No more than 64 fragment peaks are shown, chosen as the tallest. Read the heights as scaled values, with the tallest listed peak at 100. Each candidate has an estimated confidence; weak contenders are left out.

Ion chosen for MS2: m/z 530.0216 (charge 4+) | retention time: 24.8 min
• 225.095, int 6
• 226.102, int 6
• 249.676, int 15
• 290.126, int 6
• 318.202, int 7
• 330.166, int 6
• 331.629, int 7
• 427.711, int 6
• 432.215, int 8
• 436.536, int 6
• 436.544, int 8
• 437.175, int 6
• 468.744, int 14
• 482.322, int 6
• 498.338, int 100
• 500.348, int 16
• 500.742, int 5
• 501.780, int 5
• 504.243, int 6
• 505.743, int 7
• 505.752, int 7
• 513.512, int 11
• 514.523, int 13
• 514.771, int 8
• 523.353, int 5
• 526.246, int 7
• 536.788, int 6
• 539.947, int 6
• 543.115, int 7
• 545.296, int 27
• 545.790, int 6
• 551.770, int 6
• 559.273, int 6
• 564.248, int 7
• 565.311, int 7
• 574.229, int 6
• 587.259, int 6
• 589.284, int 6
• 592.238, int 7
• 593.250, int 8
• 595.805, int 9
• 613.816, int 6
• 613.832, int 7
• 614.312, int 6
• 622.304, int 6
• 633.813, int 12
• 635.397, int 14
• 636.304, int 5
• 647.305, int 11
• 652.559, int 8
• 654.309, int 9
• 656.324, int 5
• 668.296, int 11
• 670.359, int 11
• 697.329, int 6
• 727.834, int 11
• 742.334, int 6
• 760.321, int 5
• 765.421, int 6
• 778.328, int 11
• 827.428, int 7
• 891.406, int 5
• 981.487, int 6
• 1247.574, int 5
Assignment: [Acetyl]-M[Oxidation]HHQSVLHSGYFHPLLR [98%]
Modifications: acetylation on the N-terminus and oxidation on M1
Mass error: +7.0 ppm
Explained intensity: 39%
Bond coverage: 8 of 16
Source protein: Delta-aminolevulinic acid dehydratase (Alad, P10518)
Location: 1-17
Protein's organism: Mus musculus
Order not shown by the fragments: M1-Q4, S5-V6, G10-Y11, P14-R17
Ions assigned: y4^2+ = 249.676, y5^2+ = 318.202, y4 = 498.338, y8^2+ = 501.780, y9-17^2+ = 536.788, y9^2+ = 545.296, b4 = 592.238, y10^2+ = 613.832, y5 = 635.397, b11^2+ = 668.296, y11^2+ = 670.359, b6-18 = 760.321, b6 = 778.328, b7 = 891.406

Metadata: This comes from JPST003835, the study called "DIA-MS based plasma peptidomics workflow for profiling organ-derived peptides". The biological source of the sample is Mus musculus. The sample: material: liver; extract: endogenous peptide extract. The analysis was done without digesting the sample with a protease. Acquired on timsTOF HT.